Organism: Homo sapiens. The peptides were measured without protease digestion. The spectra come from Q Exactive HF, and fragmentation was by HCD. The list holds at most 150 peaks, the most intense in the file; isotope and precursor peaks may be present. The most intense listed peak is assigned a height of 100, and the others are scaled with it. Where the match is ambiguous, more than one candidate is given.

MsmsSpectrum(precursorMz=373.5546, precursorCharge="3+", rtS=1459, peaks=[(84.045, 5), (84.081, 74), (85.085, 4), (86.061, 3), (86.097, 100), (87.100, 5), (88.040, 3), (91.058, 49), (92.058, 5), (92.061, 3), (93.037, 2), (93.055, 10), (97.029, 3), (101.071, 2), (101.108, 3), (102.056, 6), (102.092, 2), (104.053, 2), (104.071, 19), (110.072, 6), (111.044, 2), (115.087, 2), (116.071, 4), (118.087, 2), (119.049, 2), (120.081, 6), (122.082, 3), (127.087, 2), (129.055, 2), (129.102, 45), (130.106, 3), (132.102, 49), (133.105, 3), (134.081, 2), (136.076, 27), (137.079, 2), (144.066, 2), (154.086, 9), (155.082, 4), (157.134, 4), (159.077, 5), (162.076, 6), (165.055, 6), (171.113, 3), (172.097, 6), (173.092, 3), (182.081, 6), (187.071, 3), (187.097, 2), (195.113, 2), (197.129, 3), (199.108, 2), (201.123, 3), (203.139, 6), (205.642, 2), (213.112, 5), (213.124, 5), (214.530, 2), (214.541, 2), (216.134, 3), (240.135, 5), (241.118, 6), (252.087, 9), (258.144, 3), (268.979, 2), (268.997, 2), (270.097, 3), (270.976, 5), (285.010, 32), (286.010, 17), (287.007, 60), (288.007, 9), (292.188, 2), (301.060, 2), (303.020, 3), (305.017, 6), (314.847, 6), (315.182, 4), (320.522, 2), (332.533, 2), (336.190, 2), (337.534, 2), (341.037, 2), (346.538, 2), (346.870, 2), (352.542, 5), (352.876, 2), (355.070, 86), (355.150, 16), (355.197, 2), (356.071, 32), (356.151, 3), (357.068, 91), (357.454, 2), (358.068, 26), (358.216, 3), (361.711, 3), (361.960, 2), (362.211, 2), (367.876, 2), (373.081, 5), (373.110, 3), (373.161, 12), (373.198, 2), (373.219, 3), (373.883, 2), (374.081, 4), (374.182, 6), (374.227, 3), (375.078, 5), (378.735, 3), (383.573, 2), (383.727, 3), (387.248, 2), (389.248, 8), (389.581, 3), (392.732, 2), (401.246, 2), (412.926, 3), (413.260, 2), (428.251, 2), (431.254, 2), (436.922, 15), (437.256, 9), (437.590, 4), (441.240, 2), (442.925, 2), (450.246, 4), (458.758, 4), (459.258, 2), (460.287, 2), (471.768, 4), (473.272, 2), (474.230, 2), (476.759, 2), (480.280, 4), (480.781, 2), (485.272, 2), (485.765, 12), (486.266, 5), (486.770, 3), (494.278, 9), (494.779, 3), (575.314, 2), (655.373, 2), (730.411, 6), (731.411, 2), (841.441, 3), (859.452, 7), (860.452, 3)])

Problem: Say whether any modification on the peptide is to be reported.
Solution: None to report.

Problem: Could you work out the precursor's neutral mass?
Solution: In daltons, 1117.642, from (m/z − 1.00728) × 3.

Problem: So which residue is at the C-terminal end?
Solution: Leucine or isoleucine, written L/I.

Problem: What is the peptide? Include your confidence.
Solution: KESKSKIDAL
How sure: almost certain
Also possible: none

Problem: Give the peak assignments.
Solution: y1+ (132.102); y2+ (203.139); y4+ (431.254); b2+ (258.144); b3++ (173.092); b4+ (473.272); b7++ (401.246); b8++ (458.758); b9++ (494.278); y7-H2O++ (378.735); b2-H2O+ (240.135); b2-NH3+ (241.118); b6-NH3++ (336.190); b7-NH3++ (392.732); b8-NH3++ (450.246); b9-H2O++ (485.272); b9-NH3++ (485.765); a1+ (101.108); prec-NH3+++ (367.876); internal KIDA (428.251); E-H2O immonium (84.045); K-NH3 immonium (84.081); L/I immonium (86.097); D immonium (88.040); E immonium (102.056); K-NH3 immonium isotope (85.085); L/I immonium isotope (87.100); y1+ isotope (133.105); b8++ isotope (459.258); b9-NH3++ isotope (486.266); b9-NH3++ 2nd isotope (486.770); b9++ isotope (494.779)

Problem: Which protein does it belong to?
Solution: Centrosomal protein of 70 kDa (CEP70, Q8NHQ1), residues 267 to 276.